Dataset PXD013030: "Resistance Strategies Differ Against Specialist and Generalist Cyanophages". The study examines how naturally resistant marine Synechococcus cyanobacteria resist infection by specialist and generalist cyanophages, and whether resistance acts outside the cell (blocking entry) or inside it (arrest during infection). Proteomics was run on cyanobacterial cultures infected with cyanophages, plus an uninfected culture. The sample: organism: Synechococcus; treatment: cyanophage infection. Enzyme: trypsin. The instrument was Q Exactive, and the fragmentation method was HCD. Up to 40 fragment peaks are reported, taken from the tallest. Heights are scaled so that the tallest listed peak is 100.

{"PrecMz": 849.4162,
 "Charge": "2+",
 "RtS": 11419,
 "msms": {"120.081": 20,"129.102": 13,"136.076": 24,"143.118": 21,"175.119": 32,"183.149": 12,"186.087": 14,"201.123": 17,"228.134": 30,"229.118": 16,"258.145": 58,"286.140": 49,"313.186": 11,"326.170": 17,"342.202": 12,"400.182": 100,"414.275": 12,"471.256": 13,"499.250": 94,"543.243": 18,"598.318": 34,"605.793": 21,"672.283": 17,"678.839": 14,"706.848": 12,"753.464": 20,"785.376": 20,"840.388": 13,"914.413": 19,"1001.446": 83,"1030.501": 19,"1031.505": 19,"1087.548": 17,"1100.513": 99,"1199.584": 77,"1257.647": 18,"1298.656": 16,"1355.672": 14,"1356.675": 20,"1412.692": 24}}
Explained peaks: 175.119 = y1+, 543.243 = y4+, 672.283 = y5+, 785.376 = y6+, 914.413 = y7+, 1001.446 = y8+, 1100.513 = y9+, 1199.584 = y10+, 1298.656 = y11+, 1412.692 = y12+, 706.848 = y12++, 286.140 = b2+, 400.182 = b3+, 499.250 = b4+, 598.318 = b5+, 258.145 = a2+, 471.256 = a4+, 228.134 = internal LN, 313.186 = internal NVV
Peptide call: (cam)-DLNVVVSELEAC(cam)HR - medium, 65%; alternatively D(cam)LNVVVSELEAC(cam)HR - very low, 10%; alternatively none of these - very low, 25%
Same sequence; the site is what is uncertain.
Neutral mass: 1696.818 Da